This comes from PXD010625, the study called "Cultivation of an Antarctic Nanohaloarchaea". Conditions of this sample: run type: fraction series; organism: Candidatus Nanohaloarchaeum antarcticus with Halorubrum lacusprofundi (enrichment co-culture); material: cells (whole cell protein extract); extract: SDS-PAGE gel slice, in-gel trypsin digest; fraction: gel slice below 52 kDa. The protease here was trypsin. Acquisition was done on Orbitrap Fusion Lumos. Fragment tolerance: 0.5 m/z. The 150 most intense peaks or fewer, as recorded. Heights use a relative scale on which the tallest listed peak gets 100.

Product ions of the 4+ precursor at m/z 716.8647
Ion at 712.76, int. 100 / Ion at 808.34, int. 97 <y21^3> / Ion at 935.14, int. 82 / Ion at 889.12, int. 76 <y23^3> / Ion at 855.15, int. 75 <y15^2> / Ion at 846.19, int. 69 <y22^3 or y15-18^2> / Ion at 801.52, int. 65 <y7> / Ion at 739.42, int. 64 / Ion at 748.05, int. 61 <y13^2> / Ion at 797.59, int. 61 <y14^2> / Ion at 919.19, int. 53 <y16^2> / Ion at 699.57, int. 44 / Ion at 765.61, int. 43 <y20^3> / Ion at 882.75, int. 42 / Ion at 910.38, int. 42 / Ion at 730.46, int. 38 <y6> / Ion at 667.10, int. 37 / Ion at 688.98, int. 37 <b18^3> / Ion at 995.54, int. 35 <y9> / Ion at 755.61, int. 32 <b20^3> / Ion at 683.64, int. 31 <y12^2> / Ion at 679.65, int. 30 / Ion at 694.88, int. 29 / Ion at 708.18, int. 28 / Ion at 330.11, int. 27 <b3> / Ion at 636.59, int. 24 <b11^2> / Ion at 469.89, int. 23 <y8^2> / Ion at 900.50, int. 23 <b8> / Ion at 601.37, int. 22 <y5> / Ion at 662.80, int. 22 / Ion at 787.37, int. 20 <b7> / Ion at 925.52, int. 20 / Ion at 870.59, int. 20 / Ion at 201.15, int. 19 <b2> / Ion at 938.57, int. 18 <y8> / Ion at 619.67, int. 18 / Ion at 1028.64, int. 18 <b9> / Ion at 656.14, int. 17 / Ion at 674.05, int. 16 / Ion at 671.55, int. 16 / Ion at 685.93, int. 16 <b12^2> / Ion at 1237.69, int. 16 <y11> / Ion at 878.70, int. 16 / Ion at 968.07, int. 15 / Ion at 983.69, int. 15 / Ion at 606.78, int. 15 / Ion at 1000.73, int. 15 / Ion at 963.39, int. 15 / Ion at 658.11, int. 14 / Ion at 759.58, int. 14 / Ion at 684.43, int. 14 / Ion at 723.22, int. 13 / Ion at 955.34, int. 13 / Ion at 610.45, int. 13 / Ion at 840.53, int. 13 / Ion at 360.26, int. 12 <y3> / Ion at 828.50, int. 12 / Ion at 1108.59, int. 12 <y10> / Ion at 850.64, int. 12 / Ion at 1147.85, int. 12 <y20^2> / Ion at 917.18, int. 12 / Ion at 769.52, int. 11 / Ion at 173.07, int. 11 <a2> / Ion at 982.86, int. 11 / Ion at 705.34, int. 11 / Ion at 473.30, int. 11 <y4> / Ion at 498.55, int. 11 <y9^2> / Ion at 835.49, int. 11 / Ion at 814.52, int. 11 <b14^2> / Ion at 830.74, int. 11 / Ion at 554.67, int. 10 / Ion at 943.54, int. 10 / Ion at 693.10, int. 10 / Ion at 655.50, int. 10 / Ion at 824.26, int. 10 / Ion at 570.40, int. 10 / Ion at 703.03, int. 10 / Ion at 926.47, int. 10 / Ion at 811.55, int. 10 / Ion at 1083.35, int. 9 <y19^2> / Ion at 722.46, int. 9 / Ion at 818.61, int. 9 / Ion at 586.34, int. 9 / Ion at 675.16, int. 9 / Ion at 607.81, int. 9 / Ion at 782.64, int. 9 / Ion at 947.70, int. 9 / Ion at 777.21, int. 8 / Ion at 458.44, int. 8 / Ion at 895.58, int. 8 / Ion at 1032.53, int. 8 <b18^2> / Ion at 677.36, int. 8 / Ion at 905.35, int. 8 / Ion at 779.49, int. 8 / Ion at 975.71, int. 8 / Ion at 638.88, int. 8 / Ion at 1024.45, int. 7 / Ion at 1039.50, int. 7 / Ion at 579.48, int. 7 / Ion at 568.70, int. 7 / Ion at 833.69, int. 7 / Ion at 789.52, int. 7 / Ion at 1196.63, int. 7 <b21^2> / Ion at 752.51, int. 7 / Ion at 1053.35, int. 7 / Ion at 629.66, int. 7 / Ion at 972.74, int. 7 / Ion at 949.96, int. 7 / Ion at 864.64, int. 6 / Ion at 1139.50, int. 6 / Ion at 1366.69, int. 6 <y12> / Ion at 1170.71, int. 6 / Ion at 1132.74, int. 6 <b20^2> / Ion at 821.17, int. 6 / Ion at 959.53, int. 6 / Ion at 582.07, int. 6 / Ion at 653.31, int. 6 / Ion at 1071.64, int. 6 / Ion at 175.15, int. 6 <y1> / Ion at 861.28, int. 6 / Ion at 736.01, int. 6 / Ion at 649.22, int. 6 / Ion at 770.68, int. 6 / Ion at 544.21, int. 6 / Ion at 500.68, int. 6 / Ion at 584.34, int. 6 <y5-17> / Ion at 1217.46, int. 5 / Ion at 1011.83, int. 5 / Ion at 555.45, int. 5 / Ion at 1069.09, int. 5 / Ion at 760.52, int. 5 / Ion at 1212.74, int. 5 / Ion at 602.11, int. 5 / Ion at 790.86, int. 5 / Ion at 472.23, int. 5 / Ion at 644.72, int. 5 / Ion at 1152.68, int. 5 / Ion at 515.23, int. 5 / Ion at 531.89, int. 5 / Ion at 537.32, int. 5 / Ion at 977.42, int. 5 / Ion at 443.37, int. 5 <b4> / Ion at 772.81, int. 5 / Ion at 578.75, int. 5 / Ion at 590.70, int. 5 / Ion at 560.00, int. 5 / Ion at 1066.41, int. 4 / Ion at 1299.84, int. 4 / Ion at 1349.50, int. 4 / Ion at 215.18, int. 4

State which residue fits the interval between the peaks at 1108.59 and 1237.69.
The residue mass of glutamate (E) is 129.04, which matches the gap of 129.10.

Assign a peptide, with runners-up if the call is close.
1. AEEIKESLKQDVQEELGHAEQLGQR	very strong

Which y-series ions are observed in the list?
y1, y3, y4, y5, y6, y7, y8, y9, y10, y11, y12, y13, y14, y15, y16, y19, y20, y21 and y23.

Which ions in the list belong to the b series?
b2, b3, b4, b7, b8, b9, b11, b12, b14, b18, b20 and b21.

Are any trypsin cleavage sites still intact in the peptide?
2, on the C-terminal side of K5 and K9.